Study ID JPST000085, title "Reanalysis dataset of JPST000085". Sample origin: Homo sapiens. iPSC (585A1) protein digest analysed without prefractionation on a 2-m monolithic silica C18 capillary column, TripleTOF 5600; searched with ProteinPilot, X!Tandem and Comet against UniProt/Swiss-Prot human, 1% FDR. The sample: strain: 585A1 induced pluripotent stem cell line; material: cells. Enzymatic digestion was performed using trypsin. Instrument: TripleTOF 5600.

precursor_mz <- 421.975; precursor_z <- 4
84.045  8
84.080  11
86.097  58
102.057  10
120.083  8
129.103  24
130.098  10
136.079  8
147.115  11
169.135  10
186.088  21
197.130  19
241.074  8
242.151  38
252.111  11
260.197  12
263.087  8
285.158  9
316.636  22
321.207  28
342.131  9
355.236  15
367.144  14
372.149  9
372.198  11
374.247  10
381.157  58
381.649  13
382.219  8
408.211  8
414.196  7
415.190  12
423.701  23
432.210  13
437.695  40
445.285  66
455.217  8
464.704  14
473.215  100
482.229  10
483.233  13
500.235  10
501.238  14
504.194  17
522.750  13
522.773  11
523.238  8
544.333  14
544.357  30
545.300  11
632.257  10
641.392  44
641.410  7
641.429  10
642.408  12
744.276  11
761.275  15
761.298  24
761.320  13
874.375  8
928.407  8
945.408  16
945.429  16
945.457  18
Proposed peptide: NHDHQEIAVPVANLK, 99%
Chemical formula: C73H117N23O23; Calculated monoisotopic mass: 1683.8693 Da; Backbone bonds with an ion: 13 of 14; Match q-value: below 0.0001; Protein match: Nucleoplasmin-3 (NPM3, O75607); Location: 88-102; Protein's organism: Homo sapiens
Assignments: 84.045 imm. E-H2O, 84.080 imm. K-NH3, 86.097 imm. L/I, 102.057 imm. E, 129.103 y1-H2O+, 147.115 y1+, 169.135 internal VP-CO, 186.088 internal AN, 197.130 internal VP, 252.111 b2+, 260.197 y2+, 285.158 internal VAN, 316.636 b5++, 321.207 y6++, 367.144 b3+, 372.149 b6-H2O++, 374.247 y3+, 381.157 b6++, 437.695 b7++, 445.285 y4+, 464.704 b8-NH3++, 473.215 b8++, 504.194 b4+, 522.750 b9++, 544.357 y5+, 632.257 b5+, 641.392 y6+, 744.276 b6-NH3+, 761.298 b6+, 874.375 b7+, 928.407 b8-NH3+, 945.408 b8+